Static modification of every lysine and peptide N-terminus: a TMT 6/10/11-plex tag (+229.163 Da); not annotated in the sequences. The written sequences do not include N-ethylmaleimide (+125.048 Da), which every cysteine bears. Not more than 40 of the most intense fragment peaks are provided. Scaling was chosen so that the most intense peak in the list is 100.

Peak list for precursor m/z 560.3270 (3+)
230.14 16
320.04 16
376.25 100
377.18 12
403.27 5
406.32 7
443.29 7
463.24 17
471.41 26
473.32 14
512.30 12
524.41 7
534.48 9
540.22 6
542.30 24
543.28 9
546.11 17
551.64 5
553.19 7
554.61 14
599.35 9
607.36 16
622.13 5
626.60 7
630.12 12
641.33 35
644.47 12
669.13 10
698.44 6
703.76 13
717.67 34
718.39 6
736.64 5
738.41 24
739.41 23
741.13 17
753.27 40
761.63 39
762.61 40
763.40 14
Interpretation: LQQVSRPTFFAR
Assignment confidence: 0.99
Not ruled out: none found
Modified residues: only the fixed ones; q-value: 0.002; Taxon: Mus musculus; Order not fixed by the main ion series: S5-R6
Marked peaks: y3-NH3 (376.25) | y3-NH3+i (377.18) | a2 (443.29) | b2 or b6²⁺ (471.41) | y4 (540.22) | p-H2O³⁺ (554.61) | b3 (599.35) | y5 (641.33) | y11²⁺ (669.13) | b4 (698.44) | b10²⁺ (717.67) | y6 (738.41) | b11²⁺ (753.27)

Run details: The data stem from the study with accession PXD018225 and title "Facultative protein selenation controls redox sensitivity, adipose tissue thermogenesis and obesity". Species: Mus musculus. The enzyme used for digestion was trypsin. Instrument: LTQ Orbitrap Velos, CID. Fragment tolerance: 0.5 m/z.